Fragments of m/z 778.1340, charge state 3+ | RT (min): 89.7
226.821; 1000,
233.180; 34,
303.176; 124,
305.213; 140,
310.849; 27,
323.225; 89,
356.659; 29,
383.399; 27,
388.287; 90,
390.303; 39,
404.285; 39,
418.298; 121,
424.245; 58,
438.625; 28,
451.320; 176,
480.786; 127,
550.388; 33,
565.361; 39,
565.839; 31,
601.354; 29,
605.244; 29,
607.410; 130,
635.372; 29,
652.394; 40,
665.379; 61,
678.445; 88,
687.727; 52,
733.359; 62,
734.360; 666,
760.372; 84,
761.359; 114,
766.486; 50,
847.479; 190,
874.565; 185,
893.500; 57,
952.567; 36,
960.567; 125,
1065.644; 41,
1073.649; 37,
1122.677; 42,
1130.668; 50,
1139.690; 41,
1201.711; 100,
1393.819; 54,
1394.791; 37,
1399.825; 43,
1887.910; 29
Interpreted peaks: 305.21 = intact tag, 404.29 = b1+, 451.32 = y1+, 550.39 = y2+, 607.41 = y3+, 678.45 = y4+, 847.48 = b6+, 874.57 = y6+, 960.57 = b7+, 1073.65 = b8+, 1130.67 = b9+, 1201.71 = b10+
Plausible peptides: {"(+304.21)-VGTDGILLGAWAPVAGVK(+304.21)": "99%"}
Modifications: a TMTpro tag on the N-terminus and a TMTpro tag on K18 | Calculated monoisotopic mass: 2331.3811 Da | Matched intensity: 27% | Backbone bonds with an ion: 11 of 17 | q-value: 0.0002 | Observed mass: 2331.380 Da | Order not fixed by the main ion series: G2-I6, W11-A12, P13-V14

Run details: Protease for the digest: trypsin. Measured on Orbitrap Fusion Lumos.